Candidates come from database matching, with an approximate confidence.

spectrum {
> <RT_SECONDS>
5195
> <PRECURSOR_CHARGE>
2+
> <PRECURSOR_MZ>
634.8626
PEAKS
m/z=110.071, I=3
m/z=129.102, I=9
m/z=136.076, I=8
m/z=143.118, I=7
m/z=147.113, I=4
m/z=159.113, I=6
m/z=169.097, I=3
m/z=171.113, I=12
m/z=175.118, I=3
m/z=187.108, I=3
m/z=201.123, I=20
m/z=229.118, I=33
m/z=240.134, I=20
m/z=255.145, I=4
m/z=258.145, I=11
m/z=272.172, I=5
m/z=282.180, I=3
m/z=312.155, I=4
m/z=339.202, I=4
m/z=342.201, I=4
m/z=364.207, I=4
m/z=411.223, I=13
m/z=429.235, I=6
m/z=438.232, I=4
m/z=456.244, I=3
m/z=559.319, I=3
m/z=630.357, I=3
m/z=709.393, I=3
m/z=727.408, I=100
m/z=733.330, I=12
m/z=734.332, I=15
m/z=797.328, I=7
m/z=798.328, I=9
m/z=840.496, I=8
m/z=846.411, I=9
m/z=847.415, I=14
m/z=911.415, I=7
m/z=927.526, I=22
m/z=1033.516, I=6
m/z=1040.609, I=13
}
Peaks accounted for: 175.118 (y1), 272.172 (y2), 559.319 (y5), 630.357 (y6), 727.408 (y7), 364.207 (y7++), 840.496 (y8), 927.526 (y9), 1040.609 (y10), 229.118 (b2), 342.201 (b3), 429.235 (b4), 255.145 (y2-NH3), 709.393 (y7-H2O), 411.223 (b4-H2O), 201.123 (a2), 169.097 (int PA), 282.180 (int IPA), 456.244 (int PASSL)
Proposed peptides:
1. VEISIPASSLPR	very strong, 99%
Mods: none
Calculated mass: 1267.7136 Da
Intensity explained: 59%
Backbone bonds with an ion: 8 of 11
Protein: Butyrophilin subfamily 1 member A1 (BTN1A1, Q13410)
Location: 231-242
Taxon: Homo sapiens
Stretches of unproven order: V1-E2, S8-L10

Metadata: The origin of the sample is Homo sapiens. Digestion was done with trypsin. Method used for fragmentation: HCD.